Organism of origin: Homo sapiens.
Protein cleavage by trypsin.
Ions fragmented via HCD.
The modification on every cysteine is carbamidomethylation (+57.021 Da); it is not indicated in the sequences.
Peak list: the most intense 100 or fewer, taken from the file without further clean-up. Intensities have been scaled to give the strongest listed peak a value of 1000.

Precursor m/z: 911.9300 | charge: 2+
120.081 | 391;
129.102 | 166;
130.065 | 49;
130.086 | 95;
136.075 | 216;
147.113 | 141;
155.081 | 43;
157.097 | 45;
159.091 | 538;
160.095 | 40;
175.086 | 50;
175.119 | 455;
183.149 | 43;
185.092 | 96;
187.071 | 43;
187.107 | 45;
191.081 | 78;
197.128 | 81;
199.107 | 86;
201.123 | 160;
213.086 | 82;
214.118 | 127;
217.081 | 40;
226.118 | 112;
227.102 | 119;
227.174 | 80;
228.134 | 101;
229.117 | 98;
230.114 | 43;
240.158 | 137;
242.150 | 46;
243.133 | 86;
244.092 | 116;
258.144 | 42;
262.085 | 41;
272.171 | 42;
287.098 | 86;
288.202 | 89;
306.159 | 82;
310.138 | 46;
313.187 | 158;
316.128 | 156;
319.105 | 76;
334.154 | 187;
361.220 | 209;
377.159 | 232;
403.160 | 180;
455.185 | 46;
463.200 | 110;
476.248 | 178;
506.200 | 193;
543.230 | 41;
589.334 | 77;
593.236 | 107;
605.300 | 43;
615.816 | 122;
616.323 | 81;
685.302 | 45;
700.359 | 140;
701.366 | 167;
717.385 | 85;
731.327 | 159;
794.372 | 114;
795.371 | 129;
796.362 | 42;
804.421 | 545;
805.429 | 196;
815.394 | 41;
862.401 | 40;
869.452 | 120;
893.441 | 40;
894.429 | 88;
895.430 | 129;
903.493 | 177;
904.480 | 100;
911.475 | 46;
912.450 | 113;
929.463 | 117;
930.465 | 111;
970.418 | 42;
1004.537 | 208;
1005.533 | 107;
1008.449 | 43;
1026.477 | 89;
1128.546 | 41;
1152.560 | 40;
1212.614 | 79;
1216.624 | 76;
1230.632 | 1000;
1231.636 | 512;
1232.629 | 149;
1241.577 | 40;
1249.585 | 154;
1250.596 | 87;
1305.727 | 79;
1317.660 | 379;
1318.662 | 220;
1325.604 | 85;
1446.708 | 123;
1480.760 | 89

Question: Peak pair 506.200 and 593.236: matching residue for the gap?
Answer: The gap amounts to 87.036; the matching residue is serine (S) at residue mass 87.032.

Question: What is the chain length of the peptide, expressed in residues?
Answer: 15 residues in total.

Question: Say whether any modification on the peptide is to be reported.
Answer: Yes, list carbamylation on the N-terminus.

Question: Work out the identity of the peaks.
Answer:
m/z 175.119: y_1 +R
m/z 361.220: y_3 +SV
m/z 476.248: y_4 +D
m/z 589.334: y_5 +L
m/z 717.385: y_6 +Q
m/z 804.421: y_7 +S
m/z 903.493: y_8 +V
m/z 1004.537: y_9 +T
m/z 1230.632: y_11 +PE
m/z 615.816: y_11^2
m/z 1317.660: y_12 +S
m/z 1446.708: y_13 +E
m/z 191.081: b_1 +[+43.0058]-F
m/z 377.159: b_2 +W
m/z 506.200: b_3 +E
m/z 593.236: b_4 +S
m/z 700.359: y_6-NH3
m/z 1212.614: y_11-H2O
m/z 157.097: int(SP-CO)
m/z 185.092: int(SP)
m/z 187.107: int(VS)
m/z 199.107: int(PE-CO)
m/z 201.123: int(TV)
m/z 217.081: int(ES)
m/z 227.102: int(PE)
m/z 229.117: int(LD)
m/z 242.150: int(QL)
m/z 316.128: int(WE)
m/z 403.160: int(WES)
m/z 120.081: immonium F
m/z 159.091: immonium W
m/z 160.095: immonium W 13C
m/z 616.323: y_11^2 13C
m/z 805.429: y_7 13C
m/z 1005.533: y_9 13C
m/z 1231.636: y_11 13C
m/z 1232.629: y_11 13C2
m/z 1318.662: y_12 13C

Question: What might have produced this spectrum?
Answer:
* [+43.0058]-FWESPETVSQLDSVR (very strong)

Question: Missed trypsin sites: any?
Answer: No.

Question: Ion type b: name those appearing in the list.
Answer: b1, b2, b3 and b4.